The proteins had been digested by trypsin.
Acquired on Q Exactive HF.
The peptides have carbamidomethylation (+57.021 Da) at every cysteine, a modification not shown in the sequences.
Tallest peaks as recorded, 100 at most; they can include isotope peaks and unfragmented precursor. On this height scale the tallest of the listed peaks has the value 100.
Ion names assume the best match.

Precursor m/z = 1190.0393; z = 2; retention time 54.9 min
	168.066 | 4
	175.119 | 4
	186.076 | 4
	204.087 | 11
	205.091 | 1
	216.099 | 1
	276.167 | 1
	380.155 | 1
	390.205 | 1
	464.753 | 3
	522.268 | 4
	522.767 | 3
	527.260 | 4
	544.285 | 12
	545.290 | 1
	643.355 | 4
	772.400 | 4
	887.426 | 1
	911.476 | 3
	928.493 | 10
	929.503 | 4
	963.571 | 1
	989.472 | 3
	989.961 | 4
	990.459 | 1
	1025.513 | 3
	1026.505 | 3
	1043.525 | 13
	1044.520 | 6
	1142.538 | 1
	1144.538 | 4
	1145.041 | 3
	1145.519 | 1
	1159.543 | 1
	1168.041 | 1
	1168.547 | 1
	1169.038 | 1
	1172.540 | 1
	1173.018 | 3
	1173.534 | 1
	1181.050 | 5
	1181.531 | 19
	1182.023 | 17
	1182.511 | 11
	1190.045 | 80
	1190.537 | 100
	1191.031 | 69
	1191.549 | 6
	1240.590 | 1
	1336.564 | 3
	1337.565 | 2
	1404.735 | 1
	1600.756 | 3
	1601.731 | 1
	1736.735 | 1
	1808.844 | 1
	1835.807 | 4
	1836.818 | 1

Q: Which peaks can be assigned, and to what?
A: 175.119 [y1+]; 216.099 [b2+]; 276.167 [y2+]; 390.205 [y3+]; 527.260 [y5-NH3+]; 544.285 [y5+]; 545.290 [y5+ iso1]; 643.355 [y6+]; 772.400 [y7+]; 911.476 [y8-NH3+]; 928.493 [y8+]; 929.503 [y8+ iso1]; 989.472 [y17++]; 1025.513 [y9-H2O+]; 1026.505 [y9-NH3+]; 1043.525 [y9+]; 1044.520 [y9+ iso1]; 1181.050 [p-H2O++]; 1181.531 [p-NH3++]; 1182.023 [p-NH3++ iso1]; 1190.045 [p++]; 1190.537 [p++ iso1]; 1191.031 [p++ iso2]; 1240.590 [y11-NH3+]; 1336.564 [b12+]; 1337.565 [b12+ iso1]; 1600.756 [y14-NH3+]; 1736.735 [b15+]; 1835.807 [b16+]; 1836.818 [b16+ iso1]

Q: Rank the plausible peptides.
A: NTGESCLSCIVDDREVPGNTR [0.99]